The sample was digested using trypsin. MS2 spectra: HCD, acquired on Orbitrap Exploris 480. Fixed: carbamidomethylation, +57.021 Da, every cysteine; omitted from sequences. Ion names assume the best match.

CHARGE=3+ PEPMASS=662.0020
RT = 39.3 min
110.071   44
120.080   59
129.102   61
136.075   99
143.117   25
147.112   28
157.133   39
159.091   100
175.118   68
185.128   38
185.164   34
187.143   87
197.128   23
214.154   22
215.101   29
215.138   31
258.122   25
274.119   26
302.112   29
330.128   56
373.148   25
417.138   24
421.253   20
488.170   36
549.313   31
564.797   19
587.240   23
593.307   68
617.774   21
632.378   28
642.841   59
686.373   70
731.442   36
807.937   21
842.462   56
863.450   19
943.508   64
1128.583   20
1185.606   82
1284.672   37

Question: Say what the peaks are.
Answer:
y1+ 175.12
y3+ 421.25
y4+ 549.31
y5+ 686.37
y7+ 842.46
y8+ 943.51
y10+ 1128.58
y10++ 564.80
y11+ 1185.61
y11++ 593.31
y12+ 1284.67
y12++ 642.84
b2+ 215.10
b3+ 330.13
b5+ 587.24
AI-CO internal 157.13
AI internal 185.13
WA internal 258.12
DW-CO internal 274.12
DW internal 302.11
DWA internal 373.15
DDW internal 417.14
imm H 110.07
imm F 120.08
imm W 159.09

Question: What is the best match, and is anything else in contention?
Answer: VDDWAIVGGQTGVHQFVR (90%)